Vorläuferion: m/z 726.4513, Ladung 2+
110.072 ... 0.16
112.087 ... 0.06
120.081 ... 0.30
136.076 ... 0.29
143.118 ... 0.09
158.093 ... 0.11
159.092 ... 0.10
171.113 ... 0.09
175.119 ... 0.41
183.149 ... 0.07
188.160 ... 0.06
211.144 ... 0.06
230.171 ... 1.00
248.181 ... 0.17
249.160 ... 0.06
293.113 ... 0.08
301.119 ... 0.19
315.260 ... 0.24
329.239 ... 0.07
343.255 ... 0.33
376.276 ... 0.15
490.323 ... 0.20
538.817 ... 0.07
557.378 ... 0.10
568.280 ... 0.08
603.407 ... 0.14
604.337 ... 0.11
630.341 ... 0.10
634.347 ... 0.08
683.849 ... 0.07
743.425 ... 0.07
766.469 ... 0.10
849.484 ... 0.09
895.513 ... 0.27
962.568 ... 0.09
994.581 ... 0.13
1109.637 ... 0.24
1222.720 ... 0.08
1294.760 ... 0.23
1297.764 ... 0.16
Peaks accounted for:
- 175.12: y1 +R
- 557.38: y5
- 849.48: y7 +YE
- 962.57: y8 +I
- 1109.64: y9 +F
- 343.26: b1 +[TMT6plex]-L
- 490.32: b2 +F
- 603.41: b3 +I
- 766.47: b4 +Y
- 895.51: b5 +E
- 994.58: b6 +V
- 158.09: y1-NH3
- 315.26: a1
- 143.12: internal-IG-CO
- 171.11: internal-IG
- 293.11: internal-YE
- 112.09: immonium R-NH3
- 120.08: immonium F
- 136.08: immonium Y
- 230.17: tag ion
Sequence: [TMT6plex]-LFIYEVIGLR
Est. probability: 90%
Close rivals: none found
Modified residues: a TMT 6/10/11-plex tag on the N-terminus | Organism: Synechococcus elongatus | Neutral mass: 1450.888 Da | Order not shown by the fragments: I7-L9

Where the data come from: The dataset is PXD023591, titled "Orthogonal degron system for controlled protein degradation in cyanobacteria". Source organism: Synechococcus elongatus PCC 7942 = FACHB-805. Recorded for this sample: strain: PCC 7942; method: TMT labelling, nanoLC-MS/MS Q Exactive HF-X, HCD DDA; mixed conditions: uninduced, 2 h induced, 4 h induced degron system (3 replicates each). The protease here was trypsin.